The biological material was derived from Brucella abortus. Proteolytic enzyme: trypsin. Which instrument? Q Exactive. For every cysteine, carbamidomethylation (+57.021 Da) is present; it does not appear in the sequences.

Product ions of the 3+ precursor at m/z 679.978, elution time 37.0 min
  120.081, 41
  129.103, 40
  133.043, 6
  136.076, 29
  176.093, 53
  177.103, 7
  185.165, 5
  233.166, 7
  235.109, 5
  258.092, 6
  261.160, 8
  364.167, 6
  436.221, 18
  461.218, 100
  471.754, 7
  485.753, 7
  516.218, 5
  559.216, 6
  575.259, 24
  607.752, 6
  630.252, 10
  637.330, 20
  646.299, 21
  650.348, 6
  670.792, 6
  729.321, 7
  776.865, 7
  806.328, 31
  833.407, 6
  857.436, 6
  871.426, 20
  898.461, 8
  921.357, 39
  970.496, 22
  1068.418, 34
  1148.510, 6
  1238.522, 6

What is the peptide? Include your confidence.
LKEEHYAVFDCANPCGK
Confidence in the match: high

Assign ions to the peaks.
| m/z | ion |
|---|---|
| 120.081 | immonium F |
| 129.103 | y1-H2O |
| 133.043 | immonium C(cam) |
| 136.076 | immonium Y |
| 235.109 | YA internal |
| 258.092 | PC internal |
| 364.167 | y3 |
| 436.221 | b7^2 |
| 461.218 | y4 |
| 485.753 | b8^2 |
| 559.216 | EEHY internal |
| 575.259 | y5 |
| 637.330 | b5 |
| 646.299 | y6 |
| 806.328 | y7 |
| 871.426 | b7 |
| 921.357 | y8 |
| 970.496 | b8 |
| 1068.418 | y9 |
| 1238.522 | y11 |

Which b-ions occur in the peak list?
b5, b7 and b8.

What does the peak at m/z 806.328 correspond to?
m/z: 806.328 | Ion: y7 | Description: the last 7 residues (CANPCGK), charge 1+